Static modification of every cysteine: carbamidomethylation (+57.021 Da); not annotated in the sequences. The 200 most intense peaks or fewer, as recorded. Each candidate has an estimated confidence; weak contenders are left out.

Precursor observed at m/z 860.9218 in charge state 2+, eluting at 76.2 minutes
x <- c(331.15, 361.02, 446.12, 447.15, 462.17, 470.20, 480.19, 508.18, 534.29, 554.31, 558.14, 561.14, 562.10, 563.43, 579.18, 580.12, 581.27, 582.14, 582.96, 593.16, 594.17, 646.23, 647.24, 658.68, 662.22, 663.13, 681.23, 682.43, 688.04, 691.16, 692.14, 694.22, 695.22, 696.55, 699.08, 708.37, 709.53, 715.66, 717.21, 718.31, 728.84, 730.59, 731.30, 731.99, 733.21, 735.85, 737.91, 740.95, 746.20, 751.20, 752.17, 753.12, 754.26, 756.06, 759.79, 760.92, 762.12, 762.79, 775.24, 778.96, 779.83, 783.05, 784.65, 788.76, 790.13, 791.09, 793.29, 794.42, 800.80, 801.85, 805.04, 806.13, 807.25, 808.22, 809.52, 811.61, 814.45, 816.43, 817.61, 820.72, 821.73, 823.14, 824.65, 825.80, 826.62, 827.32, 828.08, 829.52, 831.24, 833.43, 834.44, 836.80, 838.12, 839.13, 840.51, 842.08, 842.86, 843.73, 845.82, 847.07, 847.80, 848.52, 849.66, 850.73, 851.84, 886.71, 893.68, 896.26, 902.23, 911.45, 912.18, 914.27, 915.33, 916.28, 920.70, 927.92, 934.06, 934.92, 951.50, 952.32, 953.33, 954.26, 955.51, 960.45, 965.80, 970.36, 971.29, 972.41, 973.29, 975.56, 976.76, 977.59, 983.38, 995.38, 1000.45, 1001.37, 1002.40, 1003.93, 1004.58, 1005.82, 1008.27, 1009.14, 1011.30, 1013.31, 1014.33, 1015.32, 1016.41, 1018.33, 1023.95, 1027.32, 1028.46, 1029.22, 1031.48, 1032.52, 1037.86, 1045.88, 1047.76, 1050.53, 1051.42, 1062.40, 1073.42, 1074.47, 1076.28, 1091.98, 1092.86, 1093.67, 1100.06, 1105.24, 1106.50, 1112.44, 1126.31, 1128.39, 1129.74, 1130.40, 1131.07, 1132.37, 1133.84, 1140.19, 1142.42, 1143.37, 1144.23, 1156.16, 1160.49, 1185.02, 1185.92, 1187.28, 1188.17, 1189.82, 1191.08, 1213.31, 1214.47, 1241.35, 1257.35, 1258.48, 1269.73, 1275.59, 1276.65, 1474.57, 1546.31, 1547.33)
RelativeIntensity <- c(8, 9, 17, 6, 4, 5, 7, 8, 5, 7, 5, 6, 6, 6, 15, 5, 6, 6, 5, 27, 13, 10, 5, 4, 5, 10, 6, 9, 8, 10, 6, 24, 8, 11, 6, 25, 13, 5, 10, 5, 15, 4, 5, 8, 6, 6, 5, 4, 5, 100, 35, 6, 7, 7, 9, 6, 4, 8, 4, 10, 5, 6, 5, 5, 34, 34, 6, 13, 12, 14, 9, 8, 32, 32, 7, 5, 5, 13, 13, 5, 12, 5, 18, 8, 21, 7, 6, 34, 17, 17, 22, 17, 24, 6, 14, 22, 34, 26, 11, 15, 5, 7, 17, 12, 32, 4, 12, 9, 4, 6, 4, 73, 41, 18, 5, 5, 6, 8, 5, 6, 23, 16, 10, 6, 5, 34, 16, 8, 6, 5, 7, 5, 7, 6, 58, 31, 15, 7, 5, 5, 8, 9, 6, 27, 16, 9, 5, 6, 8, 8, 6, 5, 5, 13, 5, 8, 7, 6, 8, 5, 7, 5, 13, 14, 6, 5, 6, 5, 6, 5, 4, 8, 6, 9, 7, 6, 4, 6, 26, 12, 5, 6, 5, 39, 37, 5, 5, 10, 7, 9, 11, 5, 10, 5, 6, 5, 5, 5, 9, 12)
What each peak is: 751.20 (y7); 914.27 (y8); 915.33 (y8 13C); 752.17 (y7 13C); 970.36 (b8); 851.84 (p-H2O 2+); 807.25 (b7); 593.16 (y5); 1013.31 (y9); 1142.42 (y10); 694.22 (y6); 953.33 (b8-NH3); 446.12 (y4); 954.26 (b8-NH3 13C); 1014.33 (y9 13C); 971.29 (b8 13C); 579.18 (b5); 594.17 (y5 13C); 1143.37 (y10 13C); 691.16 (b6-NH3); 1213.31 (y11); 896.26 (y8-H2O); 361.02 (b3); 508.18 (b4); 1027.32 (b9); 331.15 (y3); 695.22 (y6 13C); 1128.39 (b10); 480.19 (a4); 561.14 (b5-H2O); 447.15 (y4 13C); 692.14 (b6-NH3 13C); 1028.46 (b9 13C); 995.38 (y9-H2O); 952.32 (b8-H2O); 1474.57 (y13); 580.12 (b5 13C)
Best candidate: VFNFAEVYGTFDGVR, 0.99
Modified residues: none | Backbone bonds with an ion: 11 of 14 | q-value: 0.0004 | Measured neutral mass: 1719.829 Da

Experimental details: Peptides were generated by digestion with trypsin. MS/MS fragmentation: CID. The fragment scans are low resolution (about ±0.5 m/z).